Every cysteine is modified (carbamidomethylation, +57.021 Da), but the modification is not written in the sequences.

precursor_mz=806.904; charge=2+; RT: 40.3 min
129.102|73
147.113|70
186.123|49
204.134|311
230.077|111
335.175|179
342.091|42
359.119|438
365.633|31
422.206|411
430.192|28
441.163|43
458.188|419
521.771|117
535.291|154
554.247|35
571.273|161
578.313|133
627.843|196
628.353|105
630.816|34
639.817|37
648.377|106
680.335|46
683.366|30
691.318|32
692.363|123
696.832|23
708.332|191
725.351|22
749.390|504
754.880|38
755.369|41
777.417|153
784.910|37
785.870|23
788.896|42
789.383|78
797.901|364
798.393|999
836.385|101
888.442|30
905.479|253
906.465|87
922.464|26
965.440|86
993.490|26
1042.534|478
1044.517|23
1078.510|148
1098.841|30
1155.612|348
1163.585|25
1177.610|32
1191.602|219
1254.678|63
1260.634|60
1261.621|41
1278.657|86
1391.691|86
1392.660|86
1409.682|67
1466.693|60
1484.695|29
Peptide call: DNEVLHQELLSMGK
How sure: 99%
Also possible: none
Mods: none
Molecular formula: C68H113N19O24S
Theoretical neutral mass: 1611.7927 Da
Backbone bonds with an ion: 13 of 13
Precursor neutral mass: 1611.793 Da
Residues whose order the peaks leave open: none
Peak assignments:
129.102|73 [y1-H2O+]
147.113|70 [y1+]
186.123|49 [y2-H2O+]
204.134|311 [y2+]
230.077|111 [b2+]
335.175|179 [y3+]
342.091|42 [b3-NH3+]
359.119|438 [b3+]
365.633|31 [?]
422.206|411 [y4+]
430.192|28 [a4+]
441.163|43 [b4-NH3+]
458.188|419 [b4+]
521.771|117 [y9++]
535.291|154 [y5+]
554.247|35 [b5-NH3+]
571.273|161 [b5+]
578.313|133 [y10++]
627.843|196 [y11++]
628.353|105 [?]
630.816|34 [b11-H2O++]
639.817|37 [b11++]
648.377|106 [y6+]
680.335|46 [a6+]
683.366|30 [y12-H2O++]
691.318|32 [?]
692.363|123 [y12++]
696.832|23 [b12-NH3++]
708.332|191 [b6+]
725.351|22 [?]
749.390|504 [y13++]
754.880|38 [?]
755.369|41 [?]
777.417|153 [y7+]
784.910|37 [?]
785.870|23 [?]
788.896|42 [?]
789.383|78 [?]
797.901|364 [precursor-H2O++]
798.393|999 [precursor-NH3++]
836.385|101 [b7+]
888.442|30 [y8-NH3+]
905.479|253 [y8+]
906.465|87 [?]
922.464|26 [?]
965.440|86 [b8+]
993.490|26 [?]
1042.534|478 [y9+]
1044.517|23 [?]
1078.510|148 [b9+]
1098.841|30 [?]
1155.612|348 [y10+]
1163.585|25 [?]
1177.610|32 [?]
1191.602|219 [b10+]
1254.678|63 [y11+]
1260.634|60 [b11-H2O+]
1261.621|41 [b11-NH3+]
1278.657|86 [?]
1391.691|86 [?]
1392.660|86 [b12-NH3+]
1409.682|67 [b12+]
1466.693|60 [b13+]
1484.695|29 [?]

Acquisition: Fragmentation | HCD. The sample consists of synthetic peptides.